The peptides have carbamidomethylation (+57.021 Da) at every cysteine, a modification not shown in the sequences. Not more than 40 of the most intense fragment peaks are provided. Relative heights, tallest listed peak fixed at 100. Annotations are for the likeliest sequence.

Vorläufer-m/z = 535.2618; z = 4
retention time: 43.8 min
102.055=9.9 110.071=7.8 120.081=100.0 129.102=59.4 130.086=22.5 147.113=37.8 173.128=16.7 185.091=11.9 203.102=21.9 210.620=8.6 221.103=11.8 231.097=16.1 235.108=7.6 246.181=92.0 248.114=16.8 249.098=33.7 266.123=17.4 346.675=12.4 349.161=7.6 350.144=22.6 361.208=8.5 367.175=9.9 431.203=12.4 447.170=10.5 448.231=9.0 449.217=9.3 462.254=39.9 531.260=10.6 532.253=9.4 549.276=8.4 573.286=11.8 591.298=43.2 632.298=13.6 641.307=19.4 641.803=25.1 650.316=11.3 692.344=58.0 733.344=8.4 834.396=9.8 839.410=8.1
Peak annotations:
102.06: imm(E)
110.07: imm(H)
120.08: imm(F)
129.10: y1-H2O
130.09: y1-NH3
147.11: y1
185.09: int TT-H2O
203.10: int TT
231.10: int TE
246.18: y2
248.11: b2-H2O
249.10: b2-NH3
266.12: b2
346.68: y6²⁺
349.16: b3-H2O
350.14: b3-NH3
361.21: y3
367.18: b3
447.17: int TETD
448.23: b4-H2O
449.22: b4-NH3
462.25: y4
549.28: b5-H2O
573.29: y5-H2O
591.30: y5
641.31: b12-H2O²⁺
641.80: b12-NH3²⁺
650.32: b12²⁺
692.34: y6
839.41: y7
Call: QHTVTTTTKGEN[+0.9840]FTETDVK (80%); alternatively QHTVTTTTKGENFTETDVK at M+1 (10%)
Either deamidation, or the instrument picked a heavier isotope.
Protein match: Major prion protein (PRNP, P04156) | Residues: 186-204 | Organism: Homo sapiens | Measured neutral mass: 2137.018 Da

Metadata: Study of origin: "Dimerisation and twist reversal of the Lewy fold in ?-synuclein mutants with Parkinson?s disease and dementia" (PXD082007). The origin of the sample is Homo sapiens. Recorded for this sample: material: brain; extract: sarkosyl-insoluble fraction; method: label-free LC-MS/MS, Q Exactive Plus. Proteins were proteolysed with trypsin. Fragmentation method: HCD.